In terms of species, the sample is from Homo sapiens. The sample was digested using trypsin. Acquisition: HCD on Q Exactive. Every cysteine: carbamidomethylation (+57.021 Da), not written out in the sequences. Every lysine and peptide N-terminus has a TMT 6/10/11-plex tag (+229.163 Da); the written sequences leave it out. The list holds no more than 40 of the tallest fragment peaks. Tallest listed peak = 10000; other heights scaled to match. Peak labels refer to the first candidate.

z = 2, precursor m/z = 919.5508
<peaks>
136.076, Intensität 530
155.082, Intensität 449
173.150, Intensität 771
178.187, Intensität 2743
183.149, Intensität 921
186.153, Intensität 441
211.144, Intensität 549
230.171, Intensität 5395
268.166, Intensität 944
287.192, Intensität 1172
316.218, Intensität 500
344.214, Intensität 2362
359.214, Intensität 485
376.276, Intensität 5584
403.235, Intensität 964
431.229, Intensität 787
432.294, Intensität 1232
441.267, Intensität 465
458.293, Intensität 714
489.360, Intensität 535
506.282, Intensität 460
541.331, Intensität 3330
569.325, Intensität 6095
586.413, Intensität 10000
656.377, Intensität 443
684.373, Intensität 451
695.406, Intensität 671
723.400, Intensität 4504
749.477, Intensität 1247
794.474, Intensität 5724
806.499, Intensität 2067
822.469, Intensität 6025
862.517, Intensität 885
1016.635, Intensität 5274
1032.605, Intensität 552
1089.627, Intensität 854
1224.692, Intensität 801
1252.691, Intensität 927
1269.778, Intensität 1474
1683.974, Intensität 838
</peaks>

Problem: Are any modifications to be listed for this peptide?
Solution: Negative.

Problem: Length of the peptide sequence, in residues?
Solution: Peptide length = 14 residues.

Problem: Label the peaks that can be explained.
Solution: y3 586.413, b4 569.325, b7 822.469, a7 794.474, y1 376.276, whole tag 230.171, y7 1016.635, b6 723.400, a4 541.331, b2 344.214, y5 806.499, y10 1269.778, y4 749.477, b1 287.192, internal PLG 268.166, b11 1252.691, internal PL-CO 183.149, b10 1089.627, a11 1224.692, internal PLGY 431.229, a6 695.406, b9 1032.605, internal PL 211.144, y2 489.360, immonium Y 136.076, a2 316.218, b3 441.267, internal GP 155.082

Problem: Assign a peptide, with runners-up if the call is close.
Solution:
#1 GGPQPGVPLGYPIK (prob. 0.99)

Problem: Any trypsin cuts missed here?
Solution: There are none.

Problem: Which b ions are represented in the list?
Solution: b1, b2, b3, b4, b6, b7, b9, b10 and b11.

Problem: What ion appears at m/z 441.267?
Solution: The signal at m/z 441.267 is annotated b3: the first 3 residues (GGP), charge 1+.

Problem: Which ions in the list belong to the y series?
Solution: y1, y2, y3, y4, y5, y7 and y10.